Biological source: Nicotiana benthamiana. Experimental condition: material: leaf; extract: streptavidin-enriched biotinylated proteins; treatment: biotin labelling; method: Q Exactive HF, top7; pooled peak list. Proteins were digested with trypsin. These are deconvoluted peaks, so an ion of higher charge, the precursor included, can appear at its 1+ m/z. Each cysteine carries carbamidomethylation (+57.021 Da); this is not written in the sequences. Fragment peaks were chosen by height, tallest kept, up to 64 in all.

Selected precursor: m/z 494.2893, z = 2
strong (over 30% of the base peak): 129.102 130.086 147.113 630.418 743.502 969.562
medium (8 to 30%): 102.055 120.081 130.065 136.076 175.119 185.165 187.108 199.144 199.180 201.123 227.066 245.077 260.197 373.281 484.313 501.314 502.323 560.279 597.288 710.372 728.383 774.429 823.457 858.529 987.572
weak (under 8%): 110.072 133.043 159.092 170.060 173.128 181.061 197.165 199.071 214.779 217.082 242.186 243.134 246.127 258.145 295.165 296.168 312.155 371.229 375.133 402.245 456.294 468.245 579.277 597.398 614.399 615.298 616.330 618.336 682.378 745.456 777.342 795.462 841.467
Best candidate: EDIKELLK
Estimated confidence: high, 99%
Modifications: none
Chemical formula: C44H78N10O15
Calculated mass: 986.5648 Da
Explained intensity: 65%
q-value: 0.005
Observed mass: 986.564 Da
Fragment matches: a(1)+ (102.055), y(1)-H2O+ (129.102), y(1)-NH3+ (130.086), y(1)+ (147.113), a(2)+ (217.082), b(2)-H2O+ (227.066), y(2)-H2O+ (242.186), int(EL) (243.134), b(2)+ (245.077), int(KE) (258.145), y(2)+ (260.197), int(IKE) (371.229), y(3)+ (373.281), b(4)-H2O+ (468.245), y(4)-H2O+ (484.313), y(4)+ (502.323), b(5)-H2O+ (597.288), b(5)+ (615.298), y(5)+ (630.418), b(6)-H2O+ (710.372), b(6)+ (728.383), y(6)+ (743.502), b(7)-H2O+ (823.457), b(7)+ (841.467), y(7)+ (858.529), parent+ (987.572)